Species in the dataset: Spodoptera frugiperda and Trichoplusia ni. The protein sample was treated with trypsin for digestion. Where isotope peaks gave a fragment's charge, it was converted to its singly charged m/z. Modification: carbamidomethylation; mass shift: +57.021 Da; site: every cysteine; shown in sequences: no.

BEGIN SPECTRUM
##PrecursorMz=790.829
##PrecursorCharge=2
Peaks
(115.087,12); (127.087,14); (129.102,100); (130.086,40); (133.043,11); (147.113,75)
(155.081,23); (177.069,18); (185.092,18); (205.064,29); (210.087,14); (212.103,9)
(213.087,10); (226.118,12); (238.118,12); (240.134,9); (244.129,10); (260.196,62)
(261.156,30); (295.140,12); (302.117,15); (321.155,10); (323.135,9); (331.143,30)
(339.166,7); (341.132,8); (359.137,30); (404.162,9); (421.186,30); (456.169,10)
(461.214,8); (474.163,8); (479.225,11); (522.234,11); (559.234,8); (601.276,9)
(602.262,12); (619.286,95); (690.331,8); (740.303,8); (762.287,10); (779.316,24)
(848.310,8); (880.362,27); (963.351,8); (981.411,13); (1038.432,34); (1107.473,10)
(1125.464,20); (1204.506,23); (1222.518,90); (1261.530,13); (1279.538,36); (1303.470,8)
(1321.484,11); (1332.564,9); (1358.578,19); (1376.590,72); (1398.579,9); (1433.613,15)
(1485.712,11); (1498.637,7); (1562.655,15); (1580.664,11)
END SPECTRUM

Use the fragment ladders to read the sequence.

Taking the precursor at m/z 790.829 with its charge of 2+, we get a neutral mass of 1579.643 Da.

y ions read from the C-terminal end; the starting point is water plus a proton (19.018):
y1 147.113: +128.095 = K
y2 261.156: +114.043 = N
y3 421.186: +160.030 = C(+57.02)
y4 522.234: +101.048 = T
y5 619.286: +97.052 = P
y6 779.316: +160.030 = C(+57.02)
y7 880.362: +101.046 = T
y8 981.411: +101.049 = T
y9 1038.432: +57.021 = G
y10 1125.464: +87.032 = S
y11 1222.518: +97.054 = P
y12 1279.538: +57.020 = G
y13 1376.590: +97.052 = P
y14 1433.613: +57.023 = G
Gap from the last y ion to MH+: 147.04 = M(+15.99)

Reading from the N-terminal end, the b series starts at a proton (1.007):
b2 205.064: +204.057 = perhaps G + M(+15.99) (order unknown)
b3 302.117: +97.053 = P
b4 359.137: +57.020 = G

Assigned peptide M(ox)GPGPSGTTCPTCNK, theoretical mass 1579.643 Da.

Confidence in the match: 99%
Peaks accounted for:
| m/z | ion |
|---|---|
| 127.087 | int GP-CO |
| 129.102 | y1-H2O |
| 130.086 | y1-NH3 |
| 133.043 | imm(C(cam)) |
| 147.113 | y1 |
| 155.081 | int GP |
| 177.069 | a2 |
| 185.092 | int PS |
| 205.064 | b2 |
| 212.103 | int GPG |
| 238.118 | b3-CH4SO |
| 244.129 | y2-NH3 |
| 261.156 | y2 |
| 295.140 | b4-CH4SO |
| 302.117 | b3 |
| 331.143 | a4 |
| 339.166 | int PGPS |
| 359.137 | b4 |
| 404.162 | y3-NH3 |
| 421.186 | y3 |
| 479.225 | b6-CH4SO |
| 522.234 | y4 |
| 601.276 | y5-H2O |
| 602.262 | y5-NH3 |
| 619.286 | y5 |
| 762.287 | y6-NH3 |
| 779.316 | y6 |
| 880.362 | y7 |
| 981.411 | y8 |
| 1038.432 | y9 |
| 1125.464 | y10 |
| 1204.506 | y11-H2O |
| 1222.518 | y11 |
| 1261.530 | y12-H2O |
| 1279.538 | y12 |
| 1358.578 | y13-H2O |
| 1376.590 | y13 |
| 1433.613 | y14 |